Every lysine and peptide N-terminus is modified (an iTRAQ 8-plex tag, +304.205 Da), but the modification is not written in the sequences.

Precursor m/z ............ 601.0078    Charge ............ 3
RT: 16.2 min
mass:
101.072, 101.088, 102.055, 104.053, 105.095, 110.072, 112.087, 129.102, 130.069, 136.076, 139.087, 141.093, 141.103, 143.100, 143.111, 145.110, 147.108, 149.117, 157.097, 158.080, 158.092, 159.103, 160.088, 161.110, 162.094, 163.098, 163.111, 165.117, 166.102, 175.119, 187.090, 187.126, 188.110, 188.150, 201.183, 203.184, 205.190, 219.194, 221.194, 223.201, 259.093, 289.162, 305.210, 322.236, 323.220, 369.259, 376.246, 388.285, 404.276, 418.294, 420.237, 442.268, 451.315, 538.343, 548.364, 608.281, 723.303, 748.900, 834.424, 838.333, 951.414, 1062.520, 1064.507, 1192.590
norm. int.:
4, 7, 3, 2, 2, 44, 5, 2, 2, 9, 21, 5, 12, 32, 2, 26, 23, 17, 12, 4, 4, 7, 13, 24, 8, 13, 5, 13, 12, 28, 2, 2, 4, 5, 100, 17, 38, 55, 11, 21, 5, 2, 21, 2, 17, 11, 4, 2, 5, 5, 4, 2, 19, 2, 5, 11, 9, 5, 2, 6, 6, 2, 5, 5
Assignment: KLIDDTNMSR
Match confidence: high, 90%
Modifications: only the fixed ones; Formula: C62[13C]14H133N21[15N]2O24S; Mass error: -0.5 ppm; Share of listed intensity explained: 14%; Bond coverage: 6 of 9; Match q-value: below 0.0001; Protein's organism: Acanthochromis polyacanthus; Measured neutral mass: 1800.002 Da
Assignments:
  175.119 y1
  305.210 whole tag
  608.281 y5
  369.259 b1++
  723.303 y6
  951.414 y8
  838.333 y7
  1064.507 y9
  112.087 immonium R-NH3
  158.092 y1-NH3
  104.053 immonium M

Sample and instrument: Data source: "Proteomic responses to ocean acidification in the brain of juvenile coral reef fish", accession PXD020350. Sample source (organism): Acanthochromis polyacanthus. Experimental condition: material: whole brain; time: juvenile, 5 weeks old; extract: protein, tryptic peptides, SCX fractionated; mixed channels: control and elevated CO2 (short-term, long-term, inter-generational) for sensitive and tolerant parental phenotypes. Protease used: trypsin. MS used: Q Exactive HF.